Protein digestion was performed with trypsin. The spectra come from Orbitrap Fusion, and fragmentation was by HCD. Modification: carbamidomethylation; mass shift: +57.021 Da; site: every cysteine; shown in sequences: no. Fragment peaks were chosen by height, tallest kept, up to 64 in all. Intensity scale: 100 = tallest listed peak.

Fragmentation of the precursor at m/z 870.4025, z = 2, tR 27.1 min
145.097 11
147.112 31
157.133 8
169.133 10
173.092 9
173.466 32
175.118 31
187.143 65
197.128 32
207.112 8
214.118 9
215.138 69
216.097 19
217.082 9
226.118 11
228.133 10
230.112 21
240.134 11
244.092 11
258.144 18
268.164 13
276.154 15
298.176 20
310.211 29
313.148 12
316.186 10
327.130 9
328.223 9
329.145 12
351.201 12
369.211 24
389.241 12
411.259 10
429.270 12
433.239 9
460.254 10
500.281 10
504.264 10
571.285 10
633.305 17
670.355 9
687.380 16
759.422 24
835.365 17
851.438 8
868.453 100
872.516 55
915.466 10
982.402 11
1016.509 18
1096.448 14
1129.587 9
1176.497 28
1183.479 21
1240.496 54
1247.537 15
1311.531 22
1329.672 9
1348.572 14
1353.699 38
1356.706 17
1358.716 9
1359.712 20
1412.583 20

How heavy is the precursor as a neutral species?
First m/z − 1.00728, then × 2: 1738.790 Da.

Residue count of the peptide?
Its length is 16 residues.

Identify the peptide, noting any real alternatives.
1. ITITAGSNM[Oxidation]SEEDIDK: 0.99

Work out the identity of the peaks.
147.112 y1
187.143 a2
197.128 b2-18
215.138 b2
216.097 internal-AGS
230.112 internal-TAG
298.176 internal-TIT-18
310.211 b3-18
316.186 internal-TIT
328.223 b3
411.259 b4-18
429.270 b4
835.365 y7
982.402 y8
1096.448 y9
1176.497 y11-64
1183.479 y10
1240.496 y11
1247.537 y12-64
1311.531 y12
1412.583 y13

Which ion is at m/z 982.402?
The identity of the m/z 982.402 peak is y8: the last 8 residues (MSEEDIDK), charge 1+.